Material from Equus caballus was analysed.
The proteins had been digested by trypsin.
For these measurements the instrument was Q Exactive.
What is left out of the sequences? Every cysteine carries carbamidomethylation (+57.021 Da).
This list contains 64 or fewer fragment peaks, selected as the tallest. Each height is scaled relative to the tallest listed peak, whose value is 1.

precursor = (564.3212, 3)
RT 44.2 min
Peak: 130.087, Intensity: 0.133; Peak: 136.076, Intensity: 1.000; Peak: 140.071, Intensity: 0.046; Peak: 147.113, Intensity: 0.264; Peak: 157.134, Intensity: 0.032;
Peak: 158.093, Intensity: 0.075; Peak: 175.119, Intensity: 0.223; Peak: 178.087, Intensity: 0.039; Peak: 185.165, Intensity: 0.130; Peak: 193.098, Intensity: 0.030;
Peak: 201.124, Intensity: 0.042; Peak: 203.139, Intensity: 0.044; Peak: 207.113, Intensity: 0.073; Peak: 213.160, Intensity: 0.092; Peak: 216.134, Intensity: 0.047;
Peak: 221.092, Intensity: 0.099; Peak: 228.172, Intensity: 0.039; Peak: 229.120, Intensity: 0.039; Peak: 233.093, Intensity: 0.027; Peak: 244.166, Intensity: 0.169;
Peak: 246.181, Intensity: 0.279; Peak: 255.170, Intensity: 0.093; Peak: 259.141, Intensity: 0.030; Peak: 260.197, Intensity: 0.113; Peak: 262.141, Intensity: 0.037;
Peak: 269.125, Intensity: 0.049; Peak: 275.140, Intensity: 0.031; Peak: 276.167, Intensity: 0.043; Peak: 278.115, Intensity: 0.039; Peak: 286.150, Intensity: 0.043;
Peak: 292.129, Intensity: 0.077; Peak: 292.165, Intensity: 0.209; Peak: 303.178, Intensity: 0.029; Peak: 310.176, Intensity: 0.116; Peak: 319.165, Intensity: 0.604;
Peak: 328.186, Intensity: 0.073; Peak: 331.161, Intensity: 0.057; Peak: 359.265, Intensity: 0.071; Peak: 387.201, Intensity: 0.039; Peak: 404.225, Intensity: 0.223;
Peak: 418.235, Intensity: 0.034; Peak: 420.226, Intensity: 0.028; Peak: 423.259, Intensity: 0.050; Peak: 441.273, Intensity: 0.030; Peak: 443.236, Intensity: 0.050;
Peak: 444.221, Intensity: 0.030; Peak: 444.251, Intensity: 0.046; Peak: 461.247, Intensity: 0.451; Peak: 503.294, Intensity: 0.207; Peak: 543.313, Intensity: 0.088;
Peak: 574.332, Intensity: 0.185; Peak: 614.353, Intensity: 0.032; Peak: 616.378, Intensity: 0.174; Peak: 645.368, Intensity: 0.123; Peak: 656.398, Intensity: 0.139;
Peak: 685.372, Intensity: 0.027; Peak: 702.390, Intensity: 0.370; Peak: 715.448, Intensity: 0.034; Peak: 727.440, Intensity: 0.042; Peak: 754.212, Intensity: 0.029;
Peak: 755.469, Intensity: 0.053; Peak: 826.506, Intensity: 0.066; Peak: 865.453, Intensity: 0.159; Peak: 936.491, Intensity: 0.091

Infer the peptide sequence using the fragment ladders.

The precursor appears at m/z 564.3212 with charge 3+; its neutral mass is 1689.942 Da.

For the y series, read from the C-terminus and start from water plus a proton (19.018):
y1 175.119: +156.101 = R
y2 303.178: +128.059 = Q
y3 404.225: +101.047 = T
y4 461.247: +57.022 = G
y5 574.332: +113.085 = L/I
y6 645.368: +71.036 = A
y7 702.390: +57.022 = G
y8 865.453: +163.063 = Y
y9 936.491: +71.038 = A
Last y ion to MH+: 754.46 = an unread stretch

Reading the b ions from the N-terminus, with a proton (1.007) as the start:
b2 216.134: +215.127 = a mass that would fit K + S
b3 331.161: +115.027 = D
b5 543.313: +212.152 = a mass that would fit L/I + V
b6 656.398: +113.085 = L/I
b7 755.469: +99.071 = V
b8 826.506: +71.037 = A

From these steps alone: [215.127]D[212.152]LVAYGALGTQR. L is written for L/I.

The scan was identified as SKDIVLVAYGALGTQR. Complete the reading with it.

- SK: calculated 215.127, observed 215.127
- IV: calculated 212.152, observed 212.152
Peptide mass: 1689.941 Da (calculated).

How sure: near certain
Ion assignments: 136.076 = Imm-Y, 158.093 = y1-17, 175.119 = y1, 185.165 = IV-28 internal, 193.098 = YG-28 internal, 201.124 = DI-28 internal, 213.160 = IV internal, 216.134 = b2, 221.092 = YG internal, 229.120 = DI internal, 286.150 = y2-17, 292.129 = AYG internal, 303.178 = y2, 328.186 = DIV internal, 331.161 = b3, 387.201 = y3-17, 404.225 = y3, 441.273 = DIVL internal, 443.236 = y4-18, 444.221 = y4-17, 461.247 = y4, 543.313 = b5, 574.332 = y5, 645.368 = y6, 656.398 = b6, 702.390 = y7, 755.469 = b7, 826.506 = b8, 865.453 = y8, 936.491 = y9